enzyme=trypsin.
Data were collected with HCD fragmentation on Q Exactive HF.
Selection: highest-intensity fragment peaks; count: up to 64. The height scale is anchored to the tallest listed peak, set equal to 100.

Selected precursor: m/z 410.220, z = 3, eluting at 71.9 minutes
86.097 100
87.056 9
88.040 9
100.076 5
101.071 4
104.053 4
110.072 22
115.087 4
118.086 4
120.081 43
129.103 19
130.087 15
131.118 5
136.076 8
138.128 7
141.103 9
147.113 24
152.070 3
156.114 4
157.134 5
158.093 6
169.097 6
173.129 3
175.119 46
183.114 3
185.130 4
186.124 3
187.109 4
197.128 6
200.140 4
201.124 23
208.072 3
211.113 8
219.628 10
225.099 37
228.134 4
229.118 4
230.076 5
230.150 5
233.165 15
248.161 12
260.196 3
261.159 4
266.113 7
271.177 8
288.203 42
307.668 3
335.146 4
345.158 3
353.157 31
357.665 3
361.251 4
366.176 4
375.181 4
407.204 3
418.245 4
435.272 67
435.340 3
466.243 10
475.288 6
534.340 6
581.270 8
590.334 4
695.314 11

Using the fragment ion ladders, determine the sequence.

From precursor m/z 410.220 and charge 3+, the neutral mass comes to 1227.638 Da.

With water plus a proton (19.018) as the starting point, the y ladder from the C-terminus reads:
y1 175.119: +156.101 = R
y2 288.203: +113.084 = L/I
y3 435.272: +147.069 = F
y4 534.340: +99.068 = V
Subtracting the last y ion from MH+: 694.31 = an open gap

b ladder as read from the N-terminus, with a proton (1.007) as the base:
b2 225.099: +224.092 = a mass that would fit H + S
b3 353.157: +128.058 = Q
b4 466.243: +113.086 = L/I
b5 581.270: +115.027 = D
b6 695.314: +114.044 = N

Combined: [224.092 Da]QLDNVFLR. These steps give only the mass of each gap. L = Leu or Ile.

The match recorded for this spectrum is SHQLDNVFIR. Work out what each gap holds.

SH weighs 224.091, for the gap of 224.092.
Peptide mass: 1227.636 Da (calculated).

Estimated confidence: almost certain
Identified fragments: 86.097 (Imm-L/I), 87.056 (Imm-N), 88.040 (Imm-D), 101.071 (Imm-Q), 110.072 (Imm-H), 120.081 (Imm-F), 158.093 (y1-NH3), 175.119 (y1), 201.124 (int(LD-CO)), 225.099 (b2), 229.118 (int(LD)), 230.076 (int(DN)), 233.165 (int(FI-CO)), 261.159 (int(FI)), 271.177 (y2-NH3), 288.203 (y2), 335.146 (b3-H2O), 353.157 (b3), 418.245 (y3-NH3), 435.272 (y3), 466.243 (b4), 534.340 (y4), 581.270 (b5), 695.314 (b6)